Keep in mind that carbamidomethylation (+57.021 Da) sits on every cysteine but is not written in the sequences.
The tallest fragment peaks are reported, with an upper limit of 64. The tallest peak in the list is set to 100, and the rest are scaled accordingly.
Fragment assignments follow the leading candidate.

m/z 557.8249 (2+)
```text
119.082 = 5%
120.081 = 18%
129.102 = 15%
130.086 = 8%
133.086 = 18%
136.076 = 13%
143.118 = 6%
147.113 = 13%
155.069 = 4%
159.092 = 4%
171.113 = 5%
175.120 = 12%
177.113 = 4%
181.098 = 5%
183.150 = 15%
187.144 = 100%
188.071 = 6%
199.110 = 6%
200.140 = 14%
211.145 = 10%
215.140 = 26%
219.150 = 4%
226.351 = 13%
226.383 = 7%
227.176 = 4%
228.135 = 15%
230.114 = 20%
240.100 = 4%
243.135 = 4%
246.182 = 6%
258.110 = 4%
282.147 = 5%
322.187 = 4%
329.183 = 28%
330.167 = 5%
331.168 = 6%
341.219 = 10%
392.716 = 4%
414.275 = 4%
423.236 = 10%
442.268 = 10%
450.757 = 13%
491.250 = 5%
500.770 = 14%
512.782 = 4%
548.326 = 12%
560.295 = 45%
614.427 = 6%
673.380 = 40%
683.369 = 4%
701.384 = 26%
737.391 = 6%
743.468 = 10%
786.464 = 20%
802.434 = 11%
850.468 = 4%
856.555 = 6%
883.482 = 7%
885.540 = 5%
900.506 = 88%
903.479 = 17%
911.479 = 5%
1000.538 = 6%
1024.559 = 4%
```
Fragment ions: y1 +R at 175.120, y2 +F at 322.187, y3 +T at 423.236, y4 +H at 560.295, y5 +I at 673.380, y6 +L at 786.464, y7 +N at 900.506, y7^2 at 450.757, b2 +TI at 215.140, b3 +N at 329.183, b4 +L at 442.268, y7-NH3 at 883.482, a2 at 187.144, a4 at 414.275, internal IN-CO at 200.140, internal LI at 227.176, internal IN at 228.135, internal INL at 341.219, imm(F) at 120.081
Peptide: TINLIHTFR (confidence 99%)
PTMs: none
Molecular formula: C51H83N15O13
Monoisotopic mass: 1113.6295 Da
Bond coverage: 7 of 8
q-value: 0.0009
Taxon: Homo sapiens
Precursor neutral mass: 1113.635 Da
Cleavage: one end was not made by the enzyme
Order taken from the database: T1-I2

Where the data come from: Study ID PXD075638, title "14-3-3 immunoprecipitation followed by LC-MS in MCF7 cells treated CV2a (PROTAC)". The sample derives from Homo sapiens. Experimental condition: strain: MCF7; material: cells; extract: pan-14-3-3 immunoprecipitation. Protein cleavage by trypsin. Instrument used: Orbitrap Exploris 480. Fragmentation used: HCD.